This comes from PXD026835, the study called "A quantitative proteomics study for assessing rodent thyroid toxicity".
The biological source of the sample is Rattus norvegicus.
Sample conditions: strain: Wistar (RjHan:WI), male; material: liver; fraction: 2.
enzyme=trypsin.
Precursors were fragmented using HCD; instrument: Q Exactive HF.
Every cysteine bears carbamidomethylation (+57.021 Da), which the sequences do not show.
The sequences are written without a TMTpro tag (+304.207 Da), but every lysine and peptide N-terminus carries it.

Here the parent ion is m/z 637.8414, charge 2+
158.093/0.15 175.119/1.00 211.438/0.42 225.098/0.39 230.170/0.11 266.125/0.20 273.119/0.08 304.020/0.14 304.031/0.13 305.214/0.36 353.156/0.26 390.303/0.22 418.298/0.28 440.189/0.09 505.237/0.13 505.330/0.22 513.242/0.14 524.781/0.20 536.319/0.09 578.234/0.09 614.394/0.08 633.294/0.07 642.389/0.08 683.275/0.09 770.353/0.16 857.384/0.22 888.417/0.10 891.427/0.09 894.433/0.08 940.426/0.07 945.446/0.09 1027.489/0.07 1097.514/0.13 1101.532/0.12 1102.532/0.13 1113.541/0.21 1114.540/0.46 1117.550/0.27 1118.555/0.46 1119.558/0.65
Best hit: ISHQSQDR - high, 99%
Molecular formula: C46[13C]7H88N16[15N]2O18; Monoisotopic mass: 1273.6700 Da; Precursor error: -1.3 ppm; Share of listed intensity explained: 41%; Cleavages seen: 5 of 7; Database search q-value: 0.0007; Source protein: 14 kDa phosphohistidine phosphatase (Phpt1, A6JT83); Location: 78-85; Taxon: Rattus norvegicus; Neutral mass: 1273.668 Da
Peak identities: {"158.093": "y1-NH3", "175.119": "y1", "273.119": "y2-NH3", "305.214": "tag ion", "353.156": "int SHQ", "390.303": "a1", "418.298": "b1", "440.189": "int SHQS", "505.237": "y4", "505.330": "b2", "614.394": "a3", "633.294": "y5", "642.389": "b3", "770.353": "y6", "857.384": "y7"}